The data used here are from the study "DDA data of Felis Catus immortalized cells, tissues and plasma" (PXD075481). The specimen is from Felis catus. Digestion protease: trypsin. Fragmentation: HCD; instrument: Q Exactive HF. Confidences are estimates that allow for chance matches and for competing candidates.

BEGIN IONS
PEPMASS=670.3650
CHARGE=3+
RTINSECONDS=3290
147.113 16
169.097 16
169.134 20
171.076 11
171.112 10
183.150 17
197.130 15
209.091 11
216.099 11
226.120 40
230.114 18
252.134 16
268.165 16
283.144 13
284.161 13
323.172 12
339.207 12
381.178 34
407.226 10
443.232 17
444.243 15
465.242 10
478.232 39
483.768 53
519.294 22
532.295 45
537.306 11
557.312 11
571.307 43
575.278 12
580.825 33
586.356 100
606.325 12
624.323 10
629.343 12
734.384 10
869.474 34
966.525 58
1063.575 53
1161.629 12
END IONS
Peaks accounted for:
y5	586.356
y9	966.525
y9^2+	483.768
y10	1063.575
y10^2+	532.295
int. PQ	226.120
int. PPPAD	478.232
int. PPAD	381.178
y8	869.474
y11^2+	580.825
int. PV-CO	169.134
int. PVA	268.165
y1	147.113
int. AP	169.097
int. PV	197.130
int. SPV	284.161
y12^2+	629.343
int. PPPPPA	557.312
int. PVAPAT	537.306
b3	216.099
b6-H2O	465.242
b9-H2O	734.384
int. VA	171.112
Best match: GASPVAPATPPPPPADPQLTK 90%
Mods: none; Calculated mass: 2008.0629 Da; Precursor error: +5.1 ppm; Bond coverage: 8 of 20; Protein's organism: Felis catus; Measured neutral mass: 2008.073 Da